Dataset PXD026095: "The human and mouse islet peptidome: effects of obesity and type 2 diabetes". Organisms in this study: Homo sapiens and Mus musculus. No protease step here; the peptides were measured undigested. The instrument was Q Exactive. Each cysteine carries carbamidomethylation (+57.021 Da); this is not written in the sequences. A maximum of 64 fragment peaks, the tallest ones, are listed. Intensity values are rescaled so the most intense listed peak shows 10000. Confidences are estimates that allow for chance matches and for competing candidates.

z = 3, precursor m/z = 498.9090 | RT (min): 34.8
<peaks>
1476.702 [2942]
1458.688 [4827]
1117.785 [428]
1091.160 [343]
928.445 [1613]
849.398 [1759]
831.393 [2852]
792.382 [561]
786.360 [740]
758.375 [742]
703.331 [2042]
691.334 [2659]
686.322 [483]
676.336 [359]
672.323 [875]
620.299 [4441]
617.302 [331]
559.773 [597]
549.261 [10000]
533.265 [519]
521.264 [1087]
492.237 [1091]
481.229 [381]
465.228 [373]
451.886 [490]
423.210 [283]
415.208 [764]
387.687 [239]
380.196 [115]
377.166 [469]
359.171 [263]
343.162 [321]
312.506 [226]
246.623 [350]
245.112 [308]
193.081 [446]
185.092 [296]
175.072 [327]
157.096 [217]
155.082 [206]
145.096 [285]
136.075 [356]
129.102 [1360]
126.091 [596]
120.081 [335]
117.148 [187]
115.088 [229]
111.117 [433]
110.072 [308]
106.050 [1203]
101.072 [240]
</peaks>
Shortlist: {"RMFGGPGTASRPSSS": "almost certain"}
PTMs: none
Chemical formula: C61H99N21O21S
Precursor error: +0.4 ppm
Protein: Vimentin (VIM, P08670)
Protein's organism: Homo sapiens
Measured neutral mass: 1493.705 Da
Stretches of unproven order: R1-G4, P12-S13
Assignments: y1 (106.050), imm. F (120.081), int GP (155.082), int PS-CO (157.096), y2-H2O (175.072), int PS (185.092), y2 (193.081), b4^2+ (246.623), b7-H2O^2+ (343.162), int FGGP (359.171), y4 (377.166), y8-H2O^2+ (387.687), b4 (492.237), a5 (521.264), y5 (533.265), b5 (549.261), b11^2+ (559.773), y6 (620.299), b14-H2O^2+ (686.322), y7 (691.334), b7 (703.331), b8-H2O (786.360), y8 (792.382), y9-H2O (831.393), y9 (849.398), y10-H2O (928.445)